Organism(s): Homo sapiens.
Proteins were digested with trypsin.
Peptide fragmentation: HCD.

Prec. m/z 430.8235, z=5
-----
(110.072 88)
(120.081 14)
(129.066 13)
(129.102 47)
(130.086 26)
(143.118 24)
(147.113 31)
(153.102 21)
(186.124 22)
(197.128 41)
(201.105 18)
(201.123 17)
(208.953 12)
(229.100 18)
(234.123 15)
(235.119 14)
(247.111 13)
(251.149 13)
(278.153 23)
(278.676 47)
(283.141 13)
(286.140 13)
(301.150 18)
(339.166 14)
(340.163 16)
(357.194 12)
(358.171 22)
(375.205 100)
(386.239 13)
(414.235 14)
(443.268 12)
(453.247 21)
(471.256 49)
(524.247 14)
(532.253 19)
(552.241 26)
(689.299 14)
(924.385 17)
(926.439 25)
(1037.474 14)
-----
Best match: GKDIGLQINFHGDELHPMK isolated at M+1
Estimated probability: 90%
Competing matches: none found
Modified residues: none
Calculated mass: 2148.0786 Da
Intensity explained: 64%
Protein match: Probable imidazolonepropionase (AMDHD1, Q96NU7)
Peaks accounted for: y_1 +K at 147.113; y_2 +M at 278.153; y_3 +P at 375.205; y_8 at 926.439; y_9^2 +H at 532.253; b_2 +GK at 186.124; b_3 +D at 301.150; b_4 +I at 414.235; b_5 +G at 471.256; y_1-H2O at 129.102; y_1-NH3 at 130.086; y_3-H2O at 357.194; b_3-H2O at 283.141; b_5-H2O at 453.247; a_4 at 386.239; int PM-CO at 201.105; int PM at 229.100; int HP at 235.119; int LH at 251.149; int DIG at 286.140; immonium H at 110.072; immonium F at 120.081